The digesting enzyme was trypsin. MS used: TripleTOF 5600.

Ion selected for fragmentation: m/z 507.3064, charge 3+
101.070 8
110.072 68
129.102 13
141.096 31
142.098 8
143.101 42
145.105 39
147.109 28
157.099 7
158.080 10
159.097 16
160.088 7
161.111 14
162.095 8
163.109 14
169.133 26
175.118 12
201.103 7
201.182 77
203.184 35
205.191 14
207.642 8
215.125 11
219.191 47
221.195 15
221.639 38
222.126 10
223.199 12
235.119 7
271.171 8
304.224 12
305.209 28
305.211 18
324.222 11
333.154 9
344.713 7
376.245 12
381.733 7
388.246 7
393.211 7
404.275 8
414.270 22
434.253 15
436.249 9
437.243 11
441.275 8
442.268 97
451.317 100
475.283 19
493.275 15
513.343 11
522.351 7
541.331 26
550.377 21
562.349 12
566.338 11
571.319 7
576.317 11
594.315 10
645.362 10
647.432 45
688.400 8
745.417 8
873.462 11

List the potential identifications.
(itraq8)-HVFGQPVK(itraq8)
Match confidence: very likely, 90%
Could also be: none

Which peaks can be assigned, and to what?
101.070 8 immonium Q
110.072 68 immonium H
129.102 13 ?
141.096 31 ?
142.098 8 ?
143.101 42 ?
145.105 39 ?
147.109 28 ?
157.099 7 ?
158.080 10 ?
159.097 16 ?
160.088 7 ?
161.111 14 ?
162.095 8 ?
163.109 14 ?
169.133 26 ?
175.118 12 ?
201.103 7 ?
201.182 77 ?
203.184 35 ?
205.191 14 ?
207.642 8 ?
215.125 11 ?
219.191 47 ?
221.195 15 ?
221.639 38 b1^2+
222.126 10 ?
223.199 12 ?
235.119 7 ?
271.171 8 b2^2+
304.224 12 ?
305.209 28 intact tag
305.211 18 ?
324.222 11 y3^2+
333.154 9 internal FGQ
344.713 7 b3^2+
376.245 12 ?
381.733 7 ?
388.246 7 y4^2+
393.211 7 ?
404.275 8 ?
414.270 22 a1
434.253 15 ?
436.249 9 ?
437.243 11 b5^2+
441.275 8 ?
442.268 97 b1
451.317 100 y1
475.283 19 ?
493.275 15 ?
513.343 11 a2
522.351 7 ?
541.331 26 b2
550.377 21 y2
562.349 12 ?
566.338 11 ?
571.319 7 ?
576.317 11 ?
594.315 10 ?
645.362 10 ?
647.432 45 y3
688.400 8 b3
745.417 8 b4
873.462 11 b5

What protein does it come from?
Coronin-1B (CORO1B, Q9BR76), residues 14 to 21.